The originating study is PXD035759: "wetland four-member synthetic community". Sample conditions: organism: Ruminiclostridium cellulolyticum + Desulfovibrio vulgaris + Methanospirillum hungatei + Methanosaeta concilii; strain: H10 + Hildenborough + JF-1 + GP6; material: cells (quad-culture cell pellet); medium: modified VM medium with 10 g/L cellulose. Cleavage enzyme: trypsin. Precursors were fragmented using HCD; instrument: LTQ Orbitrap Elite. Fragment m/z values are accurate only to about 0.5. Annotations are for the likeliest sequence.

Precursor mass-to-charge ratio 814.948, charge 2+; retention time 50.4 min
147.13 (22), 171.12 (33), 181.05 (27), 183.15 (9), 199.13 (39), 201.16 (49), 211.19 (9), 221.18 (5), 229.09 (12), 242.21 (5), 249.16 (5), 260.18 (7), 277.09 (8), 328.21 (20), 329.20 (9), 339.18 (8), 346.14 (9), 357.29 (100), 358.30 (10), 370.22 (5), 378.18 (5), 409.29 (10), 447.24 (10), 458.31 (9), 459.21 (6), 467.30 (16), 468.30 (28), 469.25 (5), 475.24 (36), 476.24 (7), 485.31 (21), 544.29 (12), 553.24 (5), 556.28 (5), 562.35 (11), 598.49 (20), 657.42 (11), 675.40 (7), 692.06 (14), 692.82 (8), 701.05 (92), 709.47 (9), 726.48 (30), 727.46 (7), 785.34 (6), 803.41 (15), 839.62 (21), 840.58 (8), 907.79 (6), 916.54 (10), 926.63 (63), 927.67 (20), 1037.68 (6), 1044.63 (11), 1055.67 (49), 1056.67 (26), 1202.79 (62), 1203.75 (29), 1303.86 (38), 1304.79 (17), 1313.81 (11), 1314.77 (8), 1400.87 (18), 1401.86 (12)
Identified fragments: 147.13 [y1] | 201.16 [a2] | 211.19 [b2-18] | 229.09 [b2] | 242.21 [y2-18] | 260.18 [y2] | 357.29 [y3] | 358.30 [y3 M+1] | 409.29 [b4-18] | 467.30 [y4-18] | 468.30 [y4-17] | 469.25 [y4-17 M+1] | 485.31 [y4] | 556.28 [b5-18] | 598.49 [y5] | 675.40 [a6] | 692.06 [y12-18(2+)] | 701.05 [y12(2+)] | 709.47 [y6-17] | 726.48 [y6] | 727.46 [y6 M+1] | 839.62 [y7] | 840.58 [y7 M+1] | 926.63 [y8] | 927.67 [y8 M+1] | 1037.68 [y9-18] | 1055.67 [y9] | 1056.67 [y9 M+1] | 1202.79 [y10] | 1203.75 [y10 M+1] | 1303.86 [y11] | 1304.79 [y11 M+1] | 1400.87 [y12] | 1401.86 [y12 M+1]
Leading candidate: DLPTFESIQIQPLK (high, 99%)
Calculated mass: 1627.8821 Da
Share of listed intensity explained: 70%
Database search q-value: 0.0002
From protein: Uncharacterized protein Ccel_3195 (Ccel_3195, B8I0F9)
Residues: 157-170
Residues whose order the peaks leave open: D1-L2